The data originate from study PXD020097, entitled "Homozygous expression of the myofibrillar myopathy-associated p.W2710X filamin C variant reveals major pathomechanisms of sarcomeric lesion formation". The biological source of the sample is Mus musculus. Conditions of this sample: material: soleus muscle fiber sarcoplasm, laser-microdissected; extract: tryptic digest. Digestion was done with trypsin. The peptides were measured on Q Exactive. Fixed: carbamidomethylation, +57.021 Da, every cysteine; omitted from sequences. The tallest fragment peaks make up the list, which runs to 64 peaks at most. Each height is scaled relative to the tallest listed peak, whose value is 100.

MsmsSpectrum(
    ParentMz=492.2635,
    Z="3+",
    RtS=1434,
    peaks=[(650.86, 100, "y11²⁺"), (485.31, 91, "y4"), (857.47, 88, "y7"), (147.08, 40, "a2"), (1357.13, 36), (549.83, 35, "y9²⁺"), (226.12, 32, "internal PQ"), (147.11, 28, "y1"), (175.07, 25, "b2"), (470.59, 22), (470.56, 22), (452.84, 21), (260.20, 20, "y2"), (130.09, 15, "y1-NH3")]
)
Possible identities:
1) SSSDLKDKEPQLK (99%)
Molecular formula: C62H107N17O24 | Calculated monoisotopic mass: 1473.7675 Da | Precursor error: +0.8 ppm | Explained intensity: 83% | Bond coverage: 6 of 12 | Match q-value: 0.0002 | From protein: Triadin (Trdn, E9Q9K5) | Species: Mus musculus | Residues the ladder does not order: S3-D4, L5-K6, D7-E9, P10-Q11